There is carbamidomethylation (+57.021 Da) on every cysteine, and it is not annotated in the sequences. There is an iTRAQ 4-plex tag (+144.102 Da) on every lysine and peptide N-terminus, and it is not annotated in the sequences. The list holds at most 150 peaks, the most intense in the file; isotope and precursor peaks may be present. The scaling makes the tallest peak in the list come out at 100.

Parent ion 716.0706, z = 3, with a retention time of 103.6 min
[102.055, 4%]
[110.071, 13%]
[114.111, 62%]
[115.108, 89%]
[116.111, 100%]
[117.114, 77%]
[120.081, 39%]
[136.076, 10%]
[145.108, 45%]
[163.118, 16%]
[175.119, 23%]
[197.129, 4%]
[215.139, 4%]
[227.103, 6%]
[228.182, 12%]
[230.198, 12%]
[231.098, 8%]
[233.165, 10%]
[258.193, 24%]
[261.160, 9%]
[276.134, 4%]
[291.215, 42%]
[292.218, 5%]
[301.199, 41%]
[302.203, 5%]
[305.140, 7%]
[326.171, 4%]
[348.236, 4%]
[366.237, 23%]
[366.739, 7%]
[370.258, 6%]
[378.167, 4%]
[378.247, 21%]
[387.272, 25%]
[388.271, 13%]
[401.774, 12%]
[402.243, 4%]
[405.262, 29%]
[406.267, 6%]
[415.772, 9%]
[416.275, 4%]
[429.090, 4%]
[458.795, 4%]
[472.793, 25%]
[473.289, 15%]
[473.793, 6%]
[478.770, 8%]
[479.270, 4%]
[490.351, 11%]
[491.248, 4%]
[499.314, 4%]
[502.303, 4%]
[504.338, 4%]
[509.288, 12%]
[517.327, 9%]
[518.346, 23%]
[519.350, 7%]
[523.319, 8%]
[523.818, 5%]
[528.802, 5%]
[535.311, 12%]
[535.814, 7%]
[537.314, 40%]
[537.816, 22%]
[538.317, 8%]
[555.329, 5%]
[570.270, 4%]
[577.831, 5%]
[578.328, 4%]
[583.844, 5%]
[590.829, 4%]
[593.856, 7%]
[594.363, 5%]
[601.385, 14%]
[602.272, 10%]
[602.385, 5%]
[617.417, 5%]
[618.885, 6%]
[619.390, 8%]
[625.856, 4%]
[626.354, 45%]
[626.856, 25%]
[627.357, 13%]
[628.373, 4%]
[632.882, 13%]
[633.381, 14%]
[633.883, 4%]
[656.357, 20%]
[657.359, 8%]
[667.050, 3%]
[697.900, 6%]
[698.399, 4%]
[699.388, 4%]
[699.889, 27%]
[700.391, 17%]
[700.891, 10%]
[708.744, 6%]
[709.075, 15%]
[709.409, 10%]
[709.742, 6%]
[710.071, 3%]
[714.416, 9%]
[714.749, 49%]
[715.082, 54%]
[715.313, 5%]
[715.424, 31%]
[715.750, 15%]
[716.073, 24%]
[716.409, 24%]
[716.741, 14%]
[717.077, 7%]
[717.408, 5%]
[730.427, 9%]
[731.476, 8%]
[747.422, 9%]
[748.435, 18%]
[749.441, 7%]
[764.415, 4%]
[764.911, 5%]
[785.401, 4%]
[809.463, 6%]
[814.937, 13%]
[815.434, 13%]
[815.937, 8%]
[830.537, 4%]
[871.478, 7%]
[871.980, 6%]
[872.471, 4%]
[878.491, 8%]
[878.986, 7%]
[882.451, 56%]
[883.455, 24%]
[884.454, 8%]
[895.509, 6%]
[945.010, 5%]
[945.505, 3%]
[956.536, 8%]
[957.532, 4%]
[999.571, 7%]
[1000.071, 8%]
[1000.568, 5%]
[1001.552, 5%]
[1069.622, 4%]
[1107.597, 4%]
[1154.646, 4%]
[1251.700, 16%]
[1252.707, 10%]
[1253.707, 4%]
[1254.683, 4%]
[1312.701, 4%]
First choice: LFITEFPKPEFMSK
Certainty: firm
Molecular formula: C95[13C]9H160N19[15N]3O24S
Precursor mass error: -0.5 ppm
Matched intensity: 60%
Bonds covered: 13 of 13
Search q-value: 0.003
From protein: 5'-AMP-activated protein kinase subunit gamma-1 (PRKAG1, P54619)
Taxon: Homo sapiens
What each peak is: 102.055 (immonium E) | 114.111 (reporter ion) | 115.108 (reporter ion) | 116.111 (reporter ion) | 117.114 (reporter ion) | 120.081 (immonium F) | 145.108 (tag ion) | 197.129 (int IT-H2O) | 215.139 (int IT) | 227.103 (int PE) | 230.198 (a1) | 231.098 (int TE) | 233.165 (int FI-CO) | 258.193 (b1) | 261.160 (int FI) | 291.215 (y1) | 292.218 (y1 iso1) | 370.258 (int PK) | 378.167 (int TEF) | 378.247 (y2) | 405.262 (b2) | 406.267 (b2 iso1) | 490.351 (a3) | 491.248 (int FITE) | 509.288 (y3) | 517.327 (int FPK) | 518.346 (b3) | 519.350 (b3 iso1) | 577.831 (y7 2+) | 578.328 (y7 2+ iso1) | 601.385 (b4-H2O) | 602.385 (b4-H2O iso1) | 619.390 (b4) | 626.354 (y8 2+) | 626.856 (y8 2+ iso1) | 627.357 (y8 2+ iso2) | 632.882 (b8 2+) | 633.381 (b8 2+ iso1) | 633.883 (b8 2+ iso2) | 656.357 (y4) | 657.359 (y4 iso1) | 699.889 (y9 2+) | 700.391 (y9 2+ iso1) | 700.891 (y9 2+ iso2) | 716.073 (precursor 3+) | 716.409 (precursor 3+ iso1) | 716.741 (precursor 3+ iso2) | 717.077 (precursor 3+ iso3) | 730.427 (b5-H2O) | 748.435 (b5) | 749.441 (b5 iso1) | 764.415 (y10 2+) | 764.911 (y10 2+ iso1) | 785.401 (y5) | 814.937 (y11 2+) | 815.434 (y11 2+ iso1) | 815.937 (y11 2+ iso2) | 871.478 (y12 2+) | 871.980 (y12 2+ iso1) | 872.471 (y12 2+ iso2) | 882.451 (y6) | 883.455 (y6 iso1) | 884.454 (y6 iso2) | 895.509 (b6) | 945.010 (y13 2+) | 945.505 (y13 2+ iso1) | 1154.646 (y7) | 1251.700 (y8) | 1252.707 (y8 iso1) | 1253.707 (y8 iso2)

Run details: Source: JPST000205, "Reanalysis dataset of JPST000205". The sample under study is from Homo sapiens. The sample: strain: HCT116; material: cells; health: colorectal cancer; itraq mix: metastatic clone (116, 117) vs non-metastatic parent clone (114, 115). Peptides were produced with trypsin as the protease. Mass spectrometer: LTQ Orbitrap Velos.